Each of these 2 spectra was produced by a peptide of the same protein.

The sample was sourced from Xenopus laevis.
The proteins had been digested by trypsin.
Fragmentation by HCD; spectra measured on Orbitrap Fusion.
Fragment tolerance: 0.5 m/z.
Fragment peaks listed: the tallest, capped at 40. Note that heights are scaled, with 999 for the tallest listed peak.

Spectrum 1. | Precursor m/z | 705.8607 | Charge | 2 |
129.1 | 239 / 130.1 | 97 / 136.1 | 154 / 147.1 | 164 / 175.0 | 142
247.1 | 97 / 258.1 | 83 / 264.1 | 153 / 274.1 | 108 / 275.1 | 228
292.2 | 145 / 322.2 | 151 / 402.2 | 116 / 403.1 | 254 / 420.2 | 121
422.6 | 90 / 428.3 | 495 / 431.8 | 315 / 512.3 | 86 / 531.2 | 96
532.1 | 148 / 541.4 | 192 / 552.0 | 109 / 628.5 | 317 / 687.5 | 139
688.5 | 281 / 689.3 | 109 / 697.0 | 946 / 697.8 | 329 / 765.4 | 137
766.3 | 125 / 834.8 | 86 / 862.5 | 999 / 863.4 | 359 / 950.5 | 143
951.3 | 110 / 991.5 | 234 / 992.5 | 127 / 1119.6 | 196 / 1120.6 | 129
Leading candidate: QYQEPHSLPGVR (confidence 0.99)
Peak annotations: 136.1 imm(Y); 175.0 y1+; 264.1 a2+; 274.1 b2-H2O+ or y2+; 275.1 b2-NH3+; 292.2 b2+; 402.2 b3-H2O+; 403.1 b3-NH3+; 420.2 b3+; 428.3 y4+; 431.8 y8++; 531.2 b4-H2O+; 541.4 y5+; 628.5 y6+; 697.0 parent-H2O++; 765.4 y7+ or b6-H2O+; 862.5 y8+; 863.4 y8+ isotope; 991.5 y9+; 992.5 y9+ isotope; 1119.6 y10+ or b10-H2O+

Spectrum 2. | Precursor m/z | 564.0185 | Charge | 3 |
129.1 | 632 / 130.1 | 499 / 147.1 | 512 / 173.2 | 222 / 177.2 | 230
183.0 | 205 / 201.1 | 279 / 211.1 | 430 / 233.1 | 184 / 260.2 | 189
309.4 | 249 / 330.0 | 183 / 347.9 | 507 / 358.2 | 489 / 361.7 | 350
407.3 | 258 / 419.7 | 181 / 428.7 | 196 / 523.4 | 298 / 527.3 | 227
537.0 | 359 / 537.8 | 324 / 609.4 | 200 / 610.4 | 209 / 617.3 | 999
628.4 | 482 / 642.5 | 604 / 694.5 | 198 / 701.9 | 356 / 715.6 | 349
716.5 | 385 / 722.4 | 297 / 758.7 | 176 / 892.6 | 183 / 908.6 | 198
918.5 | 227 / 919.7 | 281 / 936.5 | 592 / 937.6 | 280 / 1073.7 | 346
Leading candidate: PLLREIITHPLFIK (confidence 0.99)
Peak annotations: 129.1 y1-H2O+; 147.1 y1+; 211.1 b2+; 260.2 y2+; 309.4 y5++; 361.7 b6++; 407.3 y3+; 419.7 y7-NH3++ or y7-H2O++; 428.7 y7++ or b11+++; 609.4 b5+; 617.3 y5+; 642.5 b11++; 694.5 a6+; 722.4 b6+; 918.5 b8-H2O+; 936.5 b8+; 937.6 b8+ isotope; 1073.7 b9+

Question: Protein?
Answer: Propionyl-CoA carboxylase alpha chain, mitochondrial (pcca.L, A0A1L8HH71).

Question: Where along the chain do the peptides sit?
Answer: QYQEPHSLPGVR (415-426), PLLREIITHPLFIK (479-492).

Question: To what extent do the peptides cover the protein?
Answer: In residues: 26 of 724, or 4%.